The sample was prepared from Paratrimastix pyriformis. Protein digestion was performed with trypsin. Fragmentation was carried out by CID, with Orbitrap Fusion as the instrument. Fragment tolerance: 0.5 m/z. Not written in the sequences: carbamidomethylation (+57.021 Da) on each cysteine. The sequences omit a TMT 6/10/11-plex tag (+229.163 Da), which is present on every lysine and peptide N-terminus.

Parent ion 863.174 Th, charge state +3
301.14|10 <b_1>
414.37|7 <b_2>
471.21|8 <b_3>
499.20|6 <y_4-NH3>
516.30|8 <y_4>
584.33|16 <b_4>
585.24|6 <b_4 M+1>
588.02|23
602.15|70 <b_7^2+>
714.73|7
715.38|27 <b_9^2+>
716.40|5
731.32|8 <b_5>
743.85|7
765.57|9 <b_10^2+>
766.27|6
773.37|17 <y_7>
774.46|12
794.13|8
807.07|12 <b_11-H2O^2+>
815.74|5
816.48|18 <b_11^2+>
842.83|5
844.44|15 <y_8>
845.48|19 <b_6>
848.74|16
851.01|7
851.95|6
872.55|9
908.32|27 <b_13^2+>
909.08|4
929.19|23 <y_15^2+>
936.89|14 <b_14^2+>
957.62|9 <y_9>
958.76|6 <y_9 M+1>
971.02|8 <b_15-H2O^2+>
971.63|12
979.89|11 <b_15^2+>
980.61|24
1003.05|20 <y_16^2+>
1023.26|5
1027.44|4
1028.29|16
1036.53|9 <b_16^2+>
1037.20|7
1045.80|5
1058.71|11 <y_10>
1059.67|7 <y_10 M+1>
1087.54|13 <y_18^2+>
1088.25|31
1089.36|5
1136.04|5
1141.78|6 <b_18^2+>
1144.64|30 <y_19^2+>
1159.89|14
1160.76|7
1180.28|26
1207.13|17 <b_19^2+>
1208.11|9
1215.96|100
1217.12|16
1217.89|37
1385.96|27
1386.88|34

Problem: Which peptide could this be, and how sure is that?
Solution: AIGLFNKPETTLAGSLPLMR (prob. 99%)

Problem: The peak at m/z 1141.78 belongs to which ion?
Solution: m/z 1141.78 corresponds to b_18^2+, i.e. the first 18 residues (AIGLFNKPETTLAGSLPL), charge 2+.

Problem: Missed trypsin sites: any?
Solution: None present.